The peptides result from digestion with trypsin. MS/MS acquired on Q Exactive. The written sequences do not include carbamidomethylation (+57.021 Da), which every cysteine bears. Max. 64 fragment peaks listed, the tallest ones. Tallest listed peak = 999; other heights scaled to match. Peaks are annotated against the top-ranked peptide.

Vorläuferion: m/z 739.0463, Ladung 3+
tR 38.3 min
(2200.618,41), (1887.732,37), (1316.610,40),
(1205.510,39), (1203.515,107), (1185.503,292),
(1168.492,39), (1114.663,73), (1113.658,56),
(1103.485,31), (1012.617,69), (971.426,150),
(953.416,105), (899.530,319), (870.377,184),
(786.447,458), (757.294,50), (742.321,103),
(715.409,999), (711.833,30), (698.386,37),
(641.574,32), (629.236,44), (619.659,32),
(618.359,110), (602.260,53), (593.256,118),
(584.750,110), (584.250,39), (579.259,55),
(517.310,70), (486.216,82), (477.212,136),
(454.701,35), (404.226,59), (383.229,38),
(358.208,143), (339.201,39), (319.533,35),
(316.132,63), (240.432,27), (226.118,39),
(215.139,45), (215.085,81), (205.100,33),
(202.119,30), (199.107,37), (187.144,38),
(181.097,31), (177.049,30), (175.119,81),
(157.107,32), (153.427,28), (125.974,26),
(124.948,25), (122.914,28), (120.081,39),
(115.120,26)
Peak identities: {"175.119": "y1", "404.226": "y4", "517.310": "y5", "618.359": "y6", "715.409": "y7", "358.208": "y7++", "786.447": "y8", "899.530": "y9", "1012.617": "y10", "1113.658": "y11", "339.201": "b3", "742.321": "b7", "870.377": "b8", "971.426": "b9", "1203.515": "b11", "1316.610": "b12", "157.107": "y1-H2O", "698.386": "y7-NH3", "953.416": "b9-H2O", "1185.503": "b11-H2O", "181.097": "internal-PT-H2O", "187.144": "internal-TL-CO", "199.107": "internal-PT", "215.139": "internal-TL", "226.118": "internal-PQ", "383.229": "internal-LAPT", "629.236": "internal-PQGCGE", "1114.663": "y11 M+1"}
Match: LPQGCGEQTMTLLAPTLAASR
Certainty: 0.98
Close rivals: none in contention
Modified residues: only the fixed ones | Calculated mass: 2214.1137 Da | Share of listed intensity explained: 73% | Backbone bonds with an ion: 13 of 20 | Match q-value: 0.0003